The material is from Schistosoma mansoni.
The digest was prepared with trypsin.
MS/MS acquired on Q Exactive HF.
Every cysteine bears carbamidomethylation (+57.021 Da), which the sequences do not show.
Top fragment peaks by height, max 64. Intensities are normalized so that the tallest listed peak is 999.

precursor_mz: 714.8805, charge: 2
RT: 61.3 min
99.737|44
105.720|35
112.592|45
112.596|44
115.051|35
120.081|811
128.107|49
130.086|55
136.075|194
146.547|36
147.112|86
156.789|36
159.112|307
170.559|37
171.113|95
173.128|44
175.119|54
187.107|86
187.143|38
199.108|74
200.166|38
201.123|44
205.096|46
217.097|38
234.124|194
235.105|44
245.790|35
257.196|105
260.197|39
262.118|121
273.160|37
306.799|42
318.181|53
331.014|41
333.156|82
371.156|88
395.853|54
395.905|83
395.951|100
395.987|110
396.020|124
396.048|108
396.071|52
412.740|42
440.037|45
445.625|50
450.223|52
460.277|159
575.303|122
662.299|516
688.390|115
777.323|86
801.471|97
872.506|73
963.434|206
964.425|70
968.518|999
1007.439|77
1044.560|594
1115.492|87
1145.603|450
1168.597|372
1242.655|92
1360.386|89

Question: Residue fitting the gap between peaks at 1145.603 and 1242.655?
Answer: Difference 97.052, in line with proline (P) (residue mass 97.053).

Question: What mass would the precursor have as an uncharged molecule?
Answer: 1427.746 Da, found by subtracting 1.00728 from the m/z and multiplying the difference by 2.

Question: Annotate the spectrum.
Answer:
147.112,y1 +K
260.197,y2 +L
460.277,y4 +EA
575.303,y5 +D
688.390,y6 +L
801.471,y7 +L
872.506,y8 +A
1044.560,y10 +GD
1145.603,y11 +T
1242.655,y12 +P
187.107,b2 +SV
130.086,y1-NH3
159.112,a2
371.156,int PTGD

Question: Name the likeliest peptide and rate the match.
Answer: SVPTGDALLDEALK
Estimated confidence: firm
Close rivals: none found

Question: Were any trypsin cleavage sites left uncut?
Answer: Missed sites: 0.

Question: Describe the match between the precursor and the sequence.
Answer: Against the calculated m/z of 714.8827, the error is -3.0 ppm.

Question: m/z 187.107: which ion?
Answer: The ion observed at m/z 187.107 is b2. It represents the first 2 residues (SV), charge 1+.

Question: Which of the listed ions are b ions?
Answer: b2.